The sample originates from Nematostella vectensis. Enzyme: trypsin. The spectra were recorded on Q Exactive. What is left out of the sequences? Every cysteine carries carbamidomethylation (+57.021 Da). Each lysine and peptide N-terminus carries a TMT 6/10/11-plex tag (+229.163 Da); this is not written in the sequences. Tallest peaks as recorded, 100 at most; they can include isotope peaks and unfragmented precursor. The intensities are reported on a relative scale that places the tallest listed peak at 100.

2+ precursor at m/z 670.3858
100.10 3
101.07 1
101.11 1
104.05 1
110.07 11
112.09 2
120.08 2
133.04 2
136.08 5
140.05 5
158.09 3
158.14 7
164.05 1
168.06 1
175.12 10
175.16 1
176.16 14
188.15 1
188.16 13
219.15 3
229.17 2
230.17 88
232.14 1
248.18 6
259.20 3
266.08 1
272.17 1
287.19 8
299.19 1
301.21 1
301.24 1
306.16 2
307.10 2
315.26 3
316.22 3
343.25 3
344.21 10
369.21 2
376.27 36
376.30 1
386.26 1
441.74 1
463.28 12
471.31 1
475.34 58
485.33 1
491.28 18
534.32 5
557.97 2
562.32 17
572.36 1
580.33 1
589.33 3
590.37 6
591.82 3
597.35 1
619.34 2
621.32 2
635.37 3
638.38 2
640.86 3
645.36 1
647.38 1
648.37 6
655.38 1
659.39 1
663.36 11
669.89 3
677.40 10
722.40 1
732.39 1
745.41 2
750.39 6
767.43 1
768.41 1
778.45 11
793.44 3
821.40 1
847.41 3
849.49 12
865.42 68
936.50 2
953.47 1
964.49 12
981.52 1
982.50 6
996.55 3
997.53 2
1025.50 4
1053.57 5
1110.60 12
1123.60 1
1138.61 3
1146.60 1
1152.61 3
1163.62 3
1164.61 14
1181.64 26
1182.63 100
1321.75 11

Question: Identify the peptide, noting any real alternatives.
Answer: GGFATSDVK, secure, 99%

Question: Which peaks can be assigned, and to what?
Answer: [(376.27, "y1"), (475.34, "y2"), (590.37, "y3"), (677.40, "y4"), (778.45, "y5"), (849.49, "y6"), (996.55, "y7"), (1053.57, "y8"), (287.19, "b1"), (344.21, "b2"), (491.28, "b3"), (562.32, "b4"), (663.36, "b5"), (750.39, "b6"), (865.42, "b7"), (964.49, "b8"), (572.36, "y3-H2O"), (659.39, "y4-H2O"), (645.36, "b5-H2O"), (732.39, "b6-H2O"), (847.41, "b7-H2O"), (259.20, "a1"), (316.22, "a2"), (463.28, "a3"), (534.32, "a4"), (635.37, "a5"), (722.40, "a6"), (936.50, "a8"), (120.08, "imm(F)"), (230.17, "whole tag")]

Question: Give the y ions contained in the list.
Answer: y1, y2, y3, y4, y5, y6, y7 and y8.